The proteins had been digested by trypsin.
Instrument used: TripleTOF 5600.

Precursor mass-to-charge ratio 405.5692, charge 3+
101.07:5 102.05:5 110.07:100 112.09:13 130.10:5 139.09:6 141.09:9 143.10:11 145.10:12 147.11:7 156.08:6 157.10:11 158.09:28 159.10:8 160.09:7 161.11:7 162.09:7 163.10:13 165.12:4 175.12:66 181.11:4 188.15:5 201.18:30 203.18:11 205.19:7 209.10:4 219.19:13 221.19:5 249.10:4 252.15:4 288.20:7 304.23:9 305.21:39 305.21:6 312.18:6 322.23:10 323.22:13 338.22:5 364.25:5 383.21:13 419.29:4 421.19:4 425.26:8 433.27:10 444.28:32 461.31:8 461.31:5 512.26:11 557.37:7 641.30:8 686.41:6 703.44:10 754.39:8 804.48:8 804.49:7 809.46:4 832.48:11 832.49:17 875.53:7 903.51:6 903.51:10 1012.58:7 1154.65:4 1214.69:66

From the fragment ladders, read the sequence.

The precursor has m/z 405.5692 and charge 3+, which gives a neutral mass of 1213.686 Da.

y series (read from the C-terminus; start 19.018, water plus a proton):
y1 175.12: +156.10 = R
y2 312.18: +137.06 = H
y3 383.21: +71.03 = A
y4 512.26: +129.05 = E
y5 641.30: +129.04 = E
y6 754.39: +113.09 = L/I
MH+ exceeds the last y ion by 460.30, corresponding to R with the terminal +304.21

b series, read from the N-terminus, starting from a proton (1.007):
b1 461.31: +460.30 = R with the terminal +304.21
b3 703.44: +242.13 = possibly E + L/I
b4 832.48: +129.04 = E
b5 903.51: +71.03 = A
MH+ less water exceeds the last b ion by 293.17, corresponding to possibly H + R

Match: (itraq8)-RLEEAHR, calculated mass 1213.683 Da. The mass differences alone cannot distinguish L from I.

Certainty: 99%
What each peak is: 102.05 = E immonium; 110.07 = H immonium; 112.09 = R-17 immonium; 175.12 = y1; 305.21 = whole tag; 312.18 = y2; 383.21 = y3; 461.31 = b1; 512.26 = y4; 557.37 = b2-17; 641.30 = y5; 686.41 = b3-17; 703.44 = b3; 754.39 = y6; 804.48 = a4; 832.48 = b4; 903.51 = b5; 1214.69 = parent